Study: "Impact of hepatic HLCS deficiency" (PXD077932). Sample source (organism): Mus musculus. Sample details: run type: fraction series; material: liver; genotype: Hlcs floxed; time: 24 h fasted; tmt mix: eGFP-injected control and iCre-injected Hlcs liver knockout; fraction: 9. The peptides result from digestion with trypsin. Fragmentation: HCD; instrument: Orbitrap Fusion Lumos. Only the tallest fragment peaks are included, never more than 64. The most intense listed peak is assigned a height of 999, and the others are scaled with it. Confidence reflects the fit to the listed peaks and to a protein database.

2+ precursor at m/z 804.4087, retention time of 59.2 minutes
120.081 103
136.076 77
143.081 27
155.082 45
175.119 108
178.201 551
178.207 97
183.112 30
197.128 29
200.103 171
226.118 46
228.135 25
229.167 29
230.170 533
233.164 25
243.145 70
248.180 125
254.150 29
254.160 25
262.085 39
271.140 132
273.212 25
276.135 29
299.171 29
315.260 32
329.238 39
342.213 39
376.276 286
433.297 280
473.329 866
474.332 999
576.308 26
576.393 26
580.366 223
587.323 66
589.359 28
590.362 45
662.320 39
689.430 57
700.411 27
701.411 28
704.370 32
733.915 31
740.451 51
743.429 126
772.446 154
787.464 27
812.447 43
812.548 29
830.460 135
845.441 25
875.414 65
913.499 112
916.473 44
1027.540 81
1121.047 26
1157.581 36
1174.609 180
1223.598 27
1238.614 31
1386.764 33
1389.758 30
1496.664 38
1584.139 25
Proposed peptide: GAAAVFNM[+15.9949]SYFGK[+229.1629], probability 99%
Molecular formula: C71[13C]4H111N16[15N]O20S
Monoisotopic mass: 1606.8017 Da
Error: +0.7 ppm
Explained intensity: 37%
Cleavages seen: 8 of 12
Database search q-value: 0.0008
Precursor neutral mass: 1606.803 Da
Order taken from the database: G1-A3, F6-M8
Annotation:
230.170	cleaved tag
376.276	y1
433.297	y2
580.366	y3
1174.609	y8-CH4SO
200.103	b3
830.460	y5
271.140	b4
743.429	y4
913.499	y6-CH4SO
120.081	Imm-F
1027.540	y7-CH4SO
136.076	Imm-Y
243.145	a4
812.447	y5-H2O
1238.614	y8